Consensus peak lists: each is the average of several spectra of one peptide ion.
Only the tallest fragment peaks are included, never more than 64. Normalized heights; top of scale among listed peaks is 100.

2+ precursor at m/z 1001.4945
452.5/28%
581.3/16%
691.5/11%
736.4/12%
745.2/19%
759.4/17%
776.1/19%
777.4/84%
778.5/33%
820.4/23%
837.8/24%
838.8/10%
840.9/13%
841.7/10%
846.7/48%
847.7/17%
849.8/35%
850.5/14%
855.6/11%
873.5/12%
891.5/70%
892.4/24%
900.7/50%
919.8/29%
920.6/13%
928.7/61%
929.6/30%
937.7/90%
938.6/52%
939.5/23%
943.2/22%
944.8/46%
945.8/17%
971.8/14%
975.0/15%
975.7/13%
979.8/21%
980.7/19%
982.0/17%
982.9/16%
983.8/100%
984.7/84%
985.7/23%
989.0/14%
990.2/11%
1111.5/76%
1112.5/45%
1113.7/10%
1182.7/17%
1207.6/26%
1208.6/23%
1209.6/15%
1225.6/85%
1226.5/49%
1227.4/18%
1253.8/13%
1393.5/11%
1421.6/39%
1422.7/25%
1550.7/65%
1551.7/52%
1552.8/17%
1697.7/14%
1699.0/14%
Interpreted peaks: {"b9": 1225.6, "y7": 777.4, "b8": 1111.5, "y8": 891.5, "b12": 1550.7, "b15++": 928.7, "b12 isotope": 1551.7, "b9 isotope": 1226.5, "y14++": 846.7, "b8 isotope": 1112.5, "b11": 1421.6, "y7 isotope": 778.5, "b9-H2O": 1207.6, "b11 isotope": 1422.7, "y8 isotope": 892.4, "b6": 820.4, "b12++": 776.1, "y7-H2O": 759.4, "y10": 1182.7, "y5": 581.3, "b13": 1697.7, "y8-H2O": 873.5}
Putative peptide: YFHSREYKNPVEFTGK [very high, 99%]
Modified residues: none; Formula: C93H132N24O26; Intensity explained: 46%; Protein: Flavin-containing monooxygenase 5 (Fmo5, Q8K4C0); Protein's organism: Rattus norvegicus

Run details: The analysed material came from Rattus norvegicus. Precursors were fragmented using CID. Low-resolution MS/MS; allow 0.5 m/z on fragment masses.